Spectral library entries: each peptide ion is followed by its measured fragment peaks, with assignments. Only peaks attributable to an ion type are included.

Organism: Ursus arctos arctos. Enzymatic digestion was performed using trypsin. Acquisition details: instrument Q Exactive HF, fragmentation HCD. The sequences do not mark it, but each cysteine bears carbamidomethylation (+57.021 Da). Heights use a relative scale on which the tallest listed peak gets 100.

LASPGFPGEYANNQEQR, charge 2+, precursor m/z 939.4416
* 155.08  12 <int(PG)>
* 157.13  2 <a2>
* 175.12  3 <y1>
* 185.09  2 <int(SP)>
* 185.13  4 <b2>
* 224.10  2 <int(SPG-H2O)>
* 242.11  6 <int(SPG)>
* 272.16  2 <b3>
* 284.12  4 <int(PGE)>
* 302.15  11 <int(PGF)>
* 303.18  5 <y2>
* 389.18  4 <int(SPGF)>
* 426.23  1 <b5>
* 432.22  3 <y3>
* 447.19  2 <int(PGEY)>
* 545.31  3 <a6>
* 555.29  7 <b6-H2O>
* 560.28  3 <y4>
* 573.30  4 <b6>
* 585.27  2 <int(PGFPGE)>
* 644.29  1 <y11-H2O++>
* 644.79  2 <y11-NH3++>
* 653.30  28 <y11++>
* 674.32  3 <y5>
* 726.83  5 <y12++>
* 788.37  6 <y6>
* 795.36  1 <y14-NH3++>
* 803.87  16 <y14++>
* 847.38  2 <y15++>
* 859.40  10 <y7>
* 1005.45  1 <y8-NH3>
* 1022.47  14 <y8>
* 1151.51  3 <y9>
* 1208.53  10 <y10>
* 1287.58  2 <y11-H2O>
* 1288.56  6 <y11-NH3>
* 1305.58  100 <y11>
* 1452.66  4 <y12>
* 1509.68  6 <y13>
* 1606.72  5 <y14>
Estimated probability: 99%